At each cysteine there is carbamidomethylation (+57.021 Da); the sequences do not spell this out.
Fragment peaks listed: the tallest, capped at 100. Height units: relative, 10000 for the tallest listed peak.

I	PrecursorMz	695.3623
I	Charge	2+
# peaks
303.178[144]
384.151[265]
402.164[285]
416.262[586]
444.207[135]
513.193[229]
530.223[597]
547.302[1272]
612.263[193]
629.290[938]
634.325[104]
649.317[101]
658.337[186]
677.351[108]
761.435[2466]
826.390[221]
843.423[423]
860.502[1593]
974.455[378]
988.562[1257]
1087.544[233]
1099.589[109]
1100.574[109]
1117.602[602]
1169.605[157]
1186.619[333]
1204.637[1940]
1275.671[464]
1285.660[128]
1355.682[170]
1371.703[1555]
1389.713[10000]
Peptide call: NASEQVK[hydroxyisobutyryl]MLQR [90%]
Modifications: hydroxyisobutyrylation on K7
Elemental formula: C57H100N18O20S
Calculated monoisotopic mass: 1388.7082 Da
Precursor mass error: +1.3 ppm
Bond coverage: 9 of 10
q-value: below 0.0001
Source protein: Ketohexokinase (Khk, P97328)
Taxon: Mus musculus
Precursor neutral mass: 1388.710 Da
Stretches of unproven order: Q10-R11
Peak assignments: y2+ at 303.178, y3+ at 416.262, y4+ at 547.302, y5+ at 761.435, y6+ at 860.502, y7+ at 988.562, y8+ at 1117.602, y9+ at 1204.637, y10+ at 1275.671, b4+ at 402.164, b5+ at 530.223, b6+ at 629.290, b7+ at 843.423, b8+ at 974.455, b9+ at 1087.544, y8-H2O+ at 1099.589, y8-NH3+ at 1100.574, y9-H2O+ at 1186.619, b4-H2O+ at 384.151, b5-NH3+ at 513.193, b6-NH3+ at 612.263, b7-NH3+ at 826.390, precursor+ at 1389.713, int SEQV at 444.207

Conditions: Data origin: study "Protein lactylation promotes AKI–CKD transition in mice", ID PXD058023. The sample analysed here came from Mus musculus. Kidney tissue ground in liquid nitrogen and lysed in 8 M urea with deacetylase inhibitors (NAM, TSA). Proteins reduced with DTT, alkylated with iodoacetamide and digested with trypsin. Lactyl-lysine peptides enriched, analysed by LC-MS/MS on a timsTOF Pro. Experimental condition: material: kidney. Enzyme: trypsin. Acquired on timsTOF Pro. Fragment m/z values are singly charged equivalents where a charge could be assigned, and as recorded otherwise.